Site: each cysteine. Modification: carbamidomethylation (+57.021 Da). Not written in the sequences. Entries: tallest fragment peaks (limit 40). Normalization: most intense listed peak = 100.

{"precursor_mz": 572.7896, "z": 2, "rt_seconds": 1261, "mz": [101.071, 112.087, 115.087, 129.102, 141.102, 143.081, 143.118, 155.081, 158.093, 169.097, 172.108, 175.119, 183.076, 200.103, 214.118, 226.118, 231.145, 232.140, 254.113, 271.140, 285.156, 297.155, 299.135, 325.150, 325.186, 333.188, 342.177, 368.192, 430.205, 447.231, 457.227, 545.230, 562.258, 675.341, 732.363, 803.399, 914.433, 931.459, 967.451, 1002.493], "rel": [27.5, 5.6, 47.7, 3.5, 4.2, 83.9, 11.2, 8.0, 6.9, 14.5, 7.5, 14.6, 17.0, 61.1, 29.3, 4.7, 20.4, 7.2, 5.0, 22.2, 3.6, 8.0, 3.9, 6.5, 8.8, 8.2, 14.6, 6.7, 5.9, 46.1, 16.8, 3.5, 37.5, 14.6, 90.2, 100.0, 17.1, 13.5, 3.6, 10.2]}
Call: AAAQAGIDNTGR (prob. 99%)
Modifications: none
Precursor error: +1.2 ppm
Explained intensity: 85%
Cleavages seen: 10 of 11
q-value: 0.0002
Source protein: Type IV pilus assembly protein PilM (Synpcc7942_2453, Q31KD6)
Protein positions: 234-245
Taxon: Synechococcus elongatus
Precursor neutral mass: 1143.565 Da
Marked peaks:
imm Q	101.071
imm R-NH3	112.087
a2	115.087
b2	143.081
y1-NH3	158.093
AQ-CO internal	172.108
y1	175.119
AQ internal	200.103
b3	214.118
y2	232.140
AAQ internal	271.140
b4-NH3	325.150
y3	333.188
b4	342.177
y4-NH3	430.205
y4	447.231
y9-H2O²⁺	457.227
y5-NH3	545.230
y5	562.258
y6	675.341
y7	732.363
y8	803.399
y9-NH3	914.433
y9	931.459
y10	1002.493

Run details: Sample organism: Synechococcus elongatus PCC 7942 = FACHB-805. Sample details: strain: PCC 7942; material: isolated thylakoid membranes; genotype: wild type; medium: BG11; treatment: growth light (40 µmol photons m-2 s-1); time: 14 days. Digestion was done with trypsin. Mass spectrometer used: Q Exactive.